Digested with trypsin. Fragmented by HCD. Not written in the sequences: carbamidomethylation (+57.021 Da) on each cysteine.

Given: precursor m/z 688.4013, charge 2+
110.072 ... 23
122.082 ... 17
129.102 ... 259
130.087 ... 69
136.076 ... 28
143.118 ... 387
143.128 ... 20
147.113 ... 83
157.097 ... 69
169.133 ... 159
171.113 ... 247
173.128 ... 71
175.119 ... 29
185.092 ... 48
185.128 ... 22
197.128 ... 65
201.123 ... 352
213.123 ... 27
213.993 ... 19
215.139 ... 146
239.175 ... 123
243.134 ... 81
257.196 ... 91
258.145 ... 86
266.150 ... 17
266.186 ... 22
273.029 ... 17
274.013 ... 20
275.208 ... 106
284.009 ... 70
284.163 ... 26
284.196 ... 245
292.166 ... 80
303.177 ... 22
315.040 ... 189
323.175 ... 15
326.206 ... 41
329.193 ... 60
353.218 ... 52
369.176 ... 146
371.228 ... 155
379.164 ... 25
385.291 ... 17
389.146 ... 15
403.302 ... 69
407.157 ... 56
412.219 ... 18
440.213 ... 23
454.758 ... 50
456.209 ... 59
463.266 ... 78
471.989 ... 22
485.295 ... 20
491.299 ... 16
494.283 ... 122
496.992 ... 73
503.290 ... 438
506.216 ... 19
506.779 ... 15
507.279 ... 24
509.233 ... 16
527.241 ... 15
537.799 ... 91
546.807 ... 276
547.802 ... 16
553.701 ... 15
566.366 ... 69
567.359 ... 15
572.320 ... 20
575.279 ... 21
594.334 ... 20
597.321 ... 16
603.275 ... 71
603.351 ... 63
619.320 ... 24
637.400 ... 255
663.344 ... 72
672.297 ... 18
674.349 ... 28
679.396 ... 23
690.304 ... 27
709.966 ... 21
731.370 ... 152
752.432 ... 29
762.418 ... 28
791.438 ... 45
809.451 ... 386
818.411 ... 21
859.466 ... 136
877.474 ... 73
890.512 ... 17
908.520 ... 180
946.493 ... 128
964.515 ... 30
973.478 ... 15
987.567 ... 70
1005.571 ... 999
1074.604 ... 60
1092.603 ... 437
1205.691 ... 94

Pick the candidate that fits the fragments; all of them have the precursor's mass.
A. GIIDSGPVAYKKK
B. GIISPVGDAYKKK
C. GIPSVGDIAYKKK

(B)
A count of matched b and y ions gives 11 for A, 18 for B and 8 for C.

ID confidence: near certain, 99%
Fragment matches:
ion	m/z
y1-H2O	129.102
y1-NH3	130.087
Imm-Y	136.076
a2	143.118
y1	147.113
internal VG	157.097
internal PV-CO	169.133
b2	171.113
internal IS-CO	173.128
internal SP	185.092
internal PV	197.128
internal IS	201.123
y2-H2O	257.196
internal SPV-H2O	266.150
b3-H2O	266.186
y2	275.208
internal SPV	284.163
b3	284.196
internal YK	292.166
b4-H2O	353.218
internal PVGD	369.176
b4	371.228
y3-H2O	385.291
y3	403.302
internal GDAY	407.157
internal PVGDA	440.213
y8^2	454.758
internal AYKK	491.299
y9-H2O^2	494.283
y9^2	503.290
y10-H2O^2	537.799
y10^2	546.807
y4	566.366
internal PVGDAY	603.275
y11^2	603.351
y5	637.400
parent-H2O^2	679.396
y6	752.432
y7-H2O	791.438
y7	809.451
y8-H2O	890.512
y8	908.520
y9-H2O	987.567
y9	1005.571
y10-H2O	1074.604
y10	1092.603
y11	1205.691